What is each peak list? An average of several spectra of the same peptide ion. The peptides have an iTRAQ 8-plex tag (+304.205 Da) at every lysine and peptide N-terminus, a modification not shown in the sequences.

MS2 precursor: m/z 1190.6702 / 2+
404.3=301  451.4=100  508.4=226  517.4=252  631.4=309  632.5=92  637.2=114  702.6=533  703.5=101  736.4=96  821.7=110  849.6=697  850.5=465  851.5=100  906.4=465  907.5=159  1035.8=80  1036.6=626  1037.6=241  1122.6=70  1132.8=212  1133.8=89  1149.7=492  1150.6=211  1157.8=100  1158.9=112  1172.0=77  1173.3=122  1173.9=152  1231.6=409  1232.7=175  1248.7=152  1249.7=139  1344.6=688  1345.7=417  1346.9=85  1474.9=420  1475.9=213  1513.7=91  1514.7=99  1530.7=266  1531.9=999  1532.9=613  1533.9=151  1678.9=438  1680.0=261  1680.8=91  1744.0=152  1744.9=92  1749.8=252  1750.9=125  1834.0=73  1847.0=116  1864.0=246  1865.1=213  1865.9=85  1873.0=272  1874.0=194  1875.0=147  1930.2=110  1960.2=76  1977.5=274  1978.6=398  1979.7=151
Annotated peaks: [(451.4, "y1"), (508.4, "y2"), (736.4, "y4"), (850.5, "y5"), (1036.6, "y7"), (1149.7, "y8"), (1248.7, "y9"), (1474.9, "y11"), (1531.9, "y12"), (1678.9, "y13"), (1749.8, "y14"), (1864.0, "y15"), (404.3, "b1"), (517.4, "b2"), (631.4, "b3"), (702.6, "b4"), (849.6, "b5"), (906.4, "b6"), (1132.8, "b8"), (1231.6, "b9"), (1530.7, "b12"), (1744.0, "b14"), (1873.0, "b15"), (1930.2, "b16"), (1847.0, "y15-17"), (1960.2, "y16-17"), (632.5, "b3 M+1"), (703.5, "b4 M+1"), (851.5, "y5 M+1"), (907.5, "b6 M+1"), (1037.6, "y7 M+1"), (1133.8, "b8 M+1"), (1150.6, "y8 M+1"), (1232.7, "b9 M+1"), (1249.7, "y9 M+1"), (1475.9, "y11 M+1"), (1532.9, "y12 M+1"), (1680.0, "y13 M+1"), (1744.9, "b14 M+1"), (1750.9, "y14 M+1"), (1865.1, "y15 M+1"), (1874.0, "b15 M+1")]
Peptide call: VINAFGPEVIGENVEGK, 0.99
Modifications: only the fixed ones; Chemical formula: C93[13C]14H174N26[15N]2O32; Calculated mass: 2379.3259 Da; Explained intensity: 76%; Backbone bonds with an ion: 14 of 16; Protein: PsbP domain-containing protein 4, chloroplastic (PPD4, O49292); Position in protein: 180-196

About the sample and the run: Taxonomy: Arabidopsis thaliana. Precursor fragmentation: CID. Expect fragment mass errors of up to 0.5 m/z.